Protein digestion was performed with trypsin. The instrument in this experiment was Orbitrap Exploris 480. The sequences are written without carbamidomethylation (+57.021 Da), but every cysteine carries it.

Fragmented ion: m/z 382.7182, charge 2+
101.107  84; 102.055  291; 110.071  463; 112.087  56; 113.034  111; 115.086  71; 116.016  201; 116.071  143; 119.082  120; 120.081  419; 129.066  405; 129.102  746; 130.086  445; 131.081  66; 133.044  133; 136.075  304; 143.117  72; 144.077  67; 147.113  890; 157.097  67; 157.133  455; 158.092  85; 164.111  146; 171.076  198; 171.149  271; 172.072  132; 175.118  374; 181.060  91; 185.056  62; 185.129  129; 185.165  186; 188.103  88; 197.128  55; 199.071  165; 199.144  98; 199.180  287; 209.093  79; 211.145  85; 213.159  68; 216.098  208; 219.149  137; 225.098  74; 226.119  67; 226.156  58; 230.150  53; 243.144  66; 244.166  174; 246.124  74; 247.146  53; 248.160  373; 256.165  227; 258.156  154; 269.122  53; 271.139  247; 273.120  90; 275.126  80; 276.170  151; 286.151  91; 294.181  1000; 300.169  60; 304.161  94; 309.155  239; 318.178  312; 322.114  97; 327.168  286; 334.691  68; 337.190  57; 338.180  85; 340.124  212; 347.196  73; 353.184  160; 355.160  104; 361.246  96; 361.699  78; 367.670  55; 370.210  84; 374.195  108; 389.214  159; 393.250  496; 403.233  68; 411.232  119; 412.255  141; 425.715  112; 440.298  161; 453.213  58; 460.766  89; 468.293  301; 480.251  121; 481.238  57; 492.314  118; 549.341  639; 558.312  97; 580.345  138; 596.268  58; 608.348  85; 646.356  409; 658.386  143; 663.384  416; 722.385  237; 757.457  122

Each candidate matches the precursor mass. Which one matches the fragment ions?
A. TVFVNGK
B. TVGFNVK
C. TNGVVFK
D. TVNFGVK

C; TNGVVFK.

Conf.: 0.99
Peak annotations:
- 147.113: y1 +K
- 294.181: y2 +F
- 393.250: y3 +V
- 492.314: y4 +V
- 549.341: y5 +G
- 663.384: y6 +N
- 216.098: b2 +TN
- 273.120: b3 +G
- 129.102: y1-H2O
- 130.086: y1-NH3
- 276.170: y2-H2O
- 646.356: y6-NH3
- 199.071: b2-NH3
- 355.160: b4-NH3
- 188.103: a2
- 256.165: GVV internal
- 271.139: NGV internal
- 370.210: NGVV internal
- 403.233: GVVF internal
- 101.107: Imm-K
- 120.081: Imm-F